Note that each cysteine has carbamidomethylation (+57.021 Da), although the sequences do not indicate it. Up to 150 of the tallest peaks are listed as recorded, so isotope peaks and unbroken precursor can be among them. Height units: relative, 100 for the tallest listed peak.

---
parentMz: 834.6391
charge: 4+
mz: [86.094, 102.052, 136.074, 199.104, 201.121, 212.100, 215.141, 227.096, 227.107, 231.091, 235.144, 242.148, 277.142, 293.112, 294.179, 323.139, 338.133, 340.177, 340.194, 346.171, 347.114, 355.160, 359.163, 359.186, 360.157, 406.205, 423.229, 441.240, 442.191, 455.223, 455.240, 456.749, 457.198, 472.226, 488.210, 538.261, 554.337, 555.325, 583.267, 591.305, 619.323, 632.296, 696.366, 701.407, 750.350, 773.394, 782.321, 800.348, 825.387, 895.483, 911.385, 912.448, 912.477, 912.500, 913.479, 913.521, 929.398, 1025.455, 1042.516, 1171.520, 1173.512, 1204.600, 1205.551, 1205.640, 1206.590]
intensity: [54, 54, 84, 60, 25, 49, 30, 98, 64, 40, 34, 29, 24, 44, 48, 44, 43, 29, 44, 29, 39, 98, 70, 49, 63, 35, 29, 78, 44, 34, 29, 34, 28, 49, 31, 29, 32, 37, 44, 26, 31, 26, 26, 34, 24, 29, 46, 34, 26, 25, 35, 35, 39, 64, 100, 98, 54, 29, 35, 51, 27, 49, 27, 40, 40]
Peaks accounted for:
ion	m/z
y2+ +FK	294.179
y4+ +IF	554.337
y5+ +F	701.407
y7+ +PN	912.500
y7++	456.749
y9+ +YE	1204.600
b4+	347.114
b9+	800.348
b10+ +E	929.398
b12+ +IE	1171.520
y7-NH3+	895.483
b9-H2O+	782.321
b10-H2O+	911.385
internal PAAD	355.160
internal TEEP	457.198
internal PNFIF	619.323
internal PEIYE	632.296
imm. L/I	86.094
imm. Y	136.074
Best match: GSDSPAADVEIEYVTEEPEIYEPNFIFFK
Match confidence: 0.90
Matched intensity: 31%
Backbone bonds with an ion: 9 of 28
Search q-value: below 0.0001
From protein: Splicing factor 3B subunit 2 (SF3B2, Q13435)
Protein positions: 359-387
Measured neutral mass: 3334.527 Da

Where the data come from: Sample species: Homo sapiens. Sample details: material: induced pluripotent stem cells; strain: 32R1-P32. The proteins underwent trypsin digestion. Source instrument: TripleTOF 5600.